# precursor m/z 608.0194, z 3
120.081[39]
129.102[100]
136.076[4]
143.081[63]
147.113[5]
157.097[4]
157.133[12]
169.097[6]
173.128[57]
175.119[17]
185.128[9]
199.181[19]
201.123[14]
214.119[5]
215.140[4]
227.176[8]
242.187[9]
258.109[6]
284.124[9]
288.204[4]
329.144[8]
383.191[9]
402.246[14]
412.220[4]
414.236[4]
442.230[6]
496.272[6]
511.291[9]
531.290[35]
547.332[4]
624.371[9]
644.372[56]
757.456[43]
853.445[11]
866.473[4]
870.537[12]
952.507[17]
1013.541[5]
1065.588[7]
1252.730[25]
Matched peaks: 175.119 -> y1, 288.204 -> y2, 402.246 -> y3, 531.290 -> y4, 644.372 -> y5, 757.456 -> y6, 870.537 -> y7, 1252.730 -> y11, 143.081 -> b2, 214.119 -> b3, 329.144 -> b4, 442.230 -> b5, 853.445 -> b9, 952.507 -> b10, 1065.588 -> b11, 414.236 -> a5, 199.181 -> internal LL-CO, 227.176 -> internal LL, 242.187 -> internal LK, 258.109 -> internal AAD, 284.124 -> internal PGE, 383.191 -> internal PGEV, 412.220 -> internal KPGE
Putative IDs: {"AAADLKPGEVLLLENLR": "99%"}
Mods: none; Calculated mass: 1821.0360 Da; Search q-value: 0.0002; Measured neutral mass: 1821.036 Da; Order taken from the database: P7-E9

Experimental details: Proteins were digested with trypsin. Acquisition: HCD on Q Exactive HF.